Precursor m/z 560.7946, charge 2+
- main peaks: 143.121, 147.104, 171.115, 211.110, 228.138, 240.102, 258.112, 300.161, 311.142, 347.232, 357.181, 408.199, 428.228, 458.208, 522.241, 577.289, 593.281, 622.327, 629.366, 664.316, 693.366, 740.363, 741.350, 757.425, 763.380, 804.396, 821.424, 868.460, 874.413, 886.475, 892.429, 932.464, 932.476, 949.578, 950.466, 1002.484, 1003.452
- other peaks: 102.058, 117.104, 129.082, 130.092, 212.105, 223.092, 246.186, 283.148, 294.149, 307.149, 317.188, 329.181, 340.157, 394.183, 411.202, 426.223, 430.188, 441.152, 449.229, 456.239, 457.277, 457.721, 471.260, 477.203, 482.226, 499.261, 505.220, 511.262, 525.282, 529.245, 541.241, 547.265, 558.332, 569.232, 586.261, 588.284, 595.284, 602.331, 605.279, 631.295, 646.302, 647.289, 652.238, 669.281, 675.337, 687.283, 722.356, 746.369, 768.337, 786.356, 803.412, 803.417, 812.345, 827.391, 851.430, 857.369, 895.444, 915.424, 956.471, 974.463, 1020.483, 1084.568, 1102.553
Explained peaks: 246.186: y2, 347.232: y3, 622.327: y5, 693.366: y6, 821.424: y7, 950.466: y8, 171.115: b2, 300.161: b3, 499.261: b5, 974.463: b9, 457.277: y4-H2O, 558.332: y5-CH4SO, 629.366: y6-CH4SO, 757.425: y7-CH4SO, 803.412: y7-H2O, 804.396: y7-NH3, 886.475: y8-CH4SO, 932.464: y8-H2O, 482.226: b5-NH3, 956.471: b9-H2O, 143.121: a2, 471.260: a5, 357.181: internal VEQ
Best candidate: AVEQAM[+15.9949]QTVK
Certainty: near certain
Not ruled out: -
Modifications: oxidation on M6
Molecular formula: C46H81N13O17S
Calculated monoisotopic mass: 1119.5594 Da
Error: +13.6 ppm
Intensity explained: 36%
Bond coverage: 7 of 9
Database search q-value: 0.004
Neutral mass: 1119.575 Da

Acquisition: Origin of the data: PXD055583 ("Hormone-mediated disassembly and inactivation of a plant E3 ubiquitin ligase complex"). This sample is of Arabidopsis thaliana origin. Samples loaded on concentrator gel, in-gel trypsin digestion (Bruker Proteineer); nanoLC on BEH C18 column, 150 min gradient; TripleTOF 5600, positive ESI, information-dependent acquisition. Proteolysis was carried out with trypsin. Spectrometer: TripleTOF 5600.